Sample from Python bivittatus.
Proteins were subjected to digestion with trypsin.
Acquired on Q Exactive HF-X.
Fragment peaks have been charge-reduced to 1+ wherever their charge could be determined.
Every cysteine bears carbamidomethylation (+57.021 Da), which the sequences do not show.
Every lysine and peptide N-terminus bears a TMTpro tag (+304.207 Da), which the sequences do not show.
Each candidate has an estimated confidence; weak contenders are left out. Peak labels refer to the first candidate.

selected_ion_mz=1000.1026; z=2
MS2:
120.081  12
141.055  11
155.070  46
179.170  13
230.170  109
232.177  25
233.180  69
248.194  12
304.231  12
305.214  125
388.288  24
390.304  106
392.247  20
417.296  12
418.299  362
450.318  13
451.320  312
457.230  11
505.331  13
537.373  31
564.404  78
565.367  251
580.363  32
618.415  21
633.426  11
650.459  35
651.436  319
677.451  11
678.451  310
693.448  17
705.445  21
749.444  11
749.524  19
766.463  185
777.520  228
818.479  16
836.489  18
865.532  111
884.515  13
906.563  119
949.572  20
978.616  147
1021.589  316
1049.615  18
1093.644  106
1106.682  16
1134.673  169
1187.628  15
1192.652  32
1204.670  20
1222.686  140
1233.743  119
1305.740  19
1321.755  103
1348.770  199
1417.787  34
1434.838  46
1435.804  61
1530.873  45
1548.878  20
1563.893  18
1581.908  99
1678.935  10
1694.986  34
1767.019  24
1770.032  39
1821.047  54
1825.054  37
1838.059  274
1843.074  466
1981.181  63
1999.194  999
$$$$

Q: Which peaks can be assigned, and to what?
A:
- 451.320: y1 +K
- 564.404: y2 +L
- 651.436: y3 +S
- 766.463: y4 +D
- 865.532: y5 +V
- 978.616: y6 +L
- 1093.644: y7 +D
- 1222.686: y8 +E
- 1321.755: y9 +V
- 1434.838: y10 +L
- 1581.908: y11 +F
- 418.299: b1 +L
- 565.367: b2 +F
- 678.451: b3 +L
- 777.520: b4 +V
- 906.563: b5 +E
- 1021.589: b6 +D
- 1134.673: b7 +L
- 1233.743: b8 +V
- 1348.770: b9 +D
- 1435.804: b10 +S
- 1548.878: b11 +L
- 633.426: y3-H2O
- 749.444: y4-NH3
- 1204.670: y8-H2O
- 1563.893: y11-H2O
- 1417.787: b10-H2O
- 1530.873: b11-H2O
- 390.304: a1
- 537.373: a2
- 650.459: a3
- 749.524: a4
- 1106.682: a7
- 1999.194: precursor
- 457.230: int LVED
- 120.081: Imm-F
- 305.214: tag ion

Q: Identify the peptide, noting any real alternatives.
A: LFLVEDLVDSLK
Reliability: confident

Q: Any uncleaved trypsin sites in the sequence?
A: No.

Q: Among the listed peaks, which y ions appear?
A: y1, y2, y3, y4, y5, y6, y7, y8, y9, y10 and y11.

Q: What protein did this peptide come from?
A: Reticulon (RTN3, A0A9F5J055), residues 819 to 830.